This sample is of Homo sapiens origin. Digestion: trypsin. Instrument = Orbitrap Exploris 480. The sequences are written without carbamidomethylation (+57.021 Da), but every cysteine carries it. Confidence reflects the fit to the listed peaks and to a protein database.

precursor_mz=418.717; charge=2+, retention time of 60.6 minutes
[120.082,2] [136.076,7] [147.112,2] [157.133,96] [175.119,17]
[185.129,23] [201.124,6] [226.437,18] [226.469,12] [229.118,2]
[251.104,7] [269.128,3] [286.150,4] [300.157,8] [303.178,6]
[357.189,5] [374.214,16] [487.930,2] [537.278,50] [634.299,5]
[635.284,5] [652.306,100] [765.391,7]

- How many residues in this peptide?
  Residue count: 7.

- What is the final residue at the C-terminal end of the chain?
  R = arginine.

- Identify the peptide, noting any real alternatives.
  ALDYAQR (firm)

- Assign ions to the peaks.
  652.306 -> y5, 157.133 -> a2, 537.278 -> y4, 185.129 -> b2, 175.119 -> y1, 374.214 -> y3, 300.157 -> b3, 765.391 -> y6, 136.076 -> Y immonium, 303.178 -> y2, 201.124 -> int LD-28, 634.299 -> y5-18, 357.189 -> y3-17, 635.284 -> y5-17, 286.150 -> y2-17, 229.118 -> int LD

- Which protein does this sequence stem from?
  Collagen alpha-3(VI) chain (COL6A3, P12111), residues 919 to 925.